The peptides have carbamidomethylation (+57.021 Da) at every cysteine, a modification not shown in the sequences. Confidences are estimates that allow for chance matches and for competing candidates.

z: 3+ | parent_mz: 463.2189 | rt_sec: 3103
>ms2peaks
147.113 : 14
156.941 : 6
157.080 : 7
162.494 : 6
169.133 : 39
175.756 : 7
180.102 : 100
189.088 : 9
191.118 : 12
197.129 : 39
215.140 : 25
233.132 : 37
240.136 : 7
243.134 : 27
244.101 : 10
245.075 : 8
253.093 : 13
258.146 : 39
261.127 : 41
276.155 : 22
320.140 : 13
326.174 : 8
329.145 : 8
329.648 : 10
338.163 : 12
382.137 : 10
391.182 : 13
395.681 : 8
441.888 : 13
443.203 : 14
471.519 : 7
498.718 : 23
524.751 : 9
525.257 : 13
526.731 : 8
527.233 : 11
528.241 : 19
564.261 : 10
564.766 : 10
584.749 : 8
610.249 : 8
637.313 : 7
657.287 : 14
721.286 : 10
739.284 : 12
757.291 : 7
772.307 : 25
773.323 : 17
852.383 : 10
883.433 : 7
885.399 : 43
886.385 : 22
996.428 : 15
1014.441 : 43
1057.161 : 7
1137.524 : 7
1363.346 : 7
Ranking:
1) LM(ox)IELDEHDEK (near certain, 99%)
Modifications: oxidation on M2 | Molecular formula: C58H94N14O23S | Calculated monoisotopic mass: 1386.6337 Da | Organism: Ramazzottius varieornatus | Neutral mass: 1386.635 Da | Residues whose order the peaks leave open: L1-M2
Assigned peaks: y8 1014.441 | y7 885.399 | b2 261.127 | y2-H2O 258.146 | b2-CH4SO 197.129 | a2 233.132 | int. IE 243.134 | int. IE-CO 215.140 | y6 772.307 | y8-H2O 2+ 498.718 | y2 276.155 | y4 528.241 | y8-H2O 996.428 | y1 147.113 | y5 657.287 | y7 2+ 443.203 | y3 391.182 | precursor-CH4SO 3+ 441.888 | y5-H2O 2+ 320.140 | int. HD 253.093 | y9 2+ isotope 564.766 | int. DEH 382.137 | y9 2+ 564.261 | int. DE 245.075 | y5 2+ 329.145

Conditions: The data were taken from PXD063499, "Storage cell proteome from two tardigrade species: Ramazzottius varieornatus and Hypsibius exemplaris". Organisms in this study: Ramazzottius varieornatus and Hypsibius exemplaris. Experimental condition: material: storage cells; treatment: starved 48 h. Protease used: trypsin. The measurements used Orbitrap Exploris 480 as the mass spectrometer and HCD for fragmentation.